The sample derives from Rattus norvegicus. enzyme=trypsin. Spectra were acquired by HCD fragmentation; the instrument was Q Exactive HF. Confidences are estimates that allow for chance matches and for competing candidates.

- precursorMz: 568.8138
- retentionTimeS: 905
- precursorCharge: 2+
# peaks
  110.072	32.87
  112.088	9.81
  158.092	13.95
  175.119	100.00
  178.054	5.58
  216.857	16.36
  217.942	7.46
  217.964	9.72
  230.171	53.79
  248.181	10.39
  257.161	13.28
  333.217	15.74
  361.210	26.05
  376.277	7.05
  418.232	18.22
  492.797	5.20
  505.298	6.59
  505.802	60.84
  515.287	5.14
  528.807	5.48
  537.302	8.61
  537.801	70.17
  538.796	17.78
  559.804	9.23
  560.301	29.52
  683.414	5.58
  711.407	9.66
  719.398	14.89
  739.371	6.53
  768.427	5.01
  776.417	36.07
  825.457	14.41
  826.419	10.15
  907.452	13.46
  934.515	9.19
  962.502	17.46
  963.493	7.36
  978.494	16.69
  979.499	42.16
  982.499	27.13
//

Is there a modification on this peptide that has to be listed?
Yes. Mods: a TMT 6/10/11-plex tag on the N-terminus.

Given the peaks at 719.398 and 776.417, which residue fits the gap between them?
Between the peaks lies a gap of 57.019, matching glycine (G), for which the residue mass is 57.021.

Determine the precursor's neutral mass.
The m/z less the proton mass (1.00728), all multiplied by 2, is 1135.613 Da.

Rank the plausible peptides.
#1 [TMT6plex]-MGPPVGGHR	99%

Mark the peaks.
y(1) = 175.119, intact tag = 230.171, y(8) = 776.417, Imm-H = 110.072, parent-NH3++ = 560.301, b(1) = 361.210, b(2) = 418.232, b(8) = 962.502, a(1) = 333.217, y(7) = 719.398, b(7) = 825.457, y(1)-NH3 = 158.092, Imm-R-NH3 = 112.088, b(5) = 711.407, parent-H2O++ = 559.804, a(8) = 934.515, a(5) = 683.414, b(3) = 515.287, b(6) = 768.427

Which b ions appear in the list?
b1, b2, b3, b5, b6, b7 and b8.

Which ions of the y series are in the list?
y1, y7 and y8.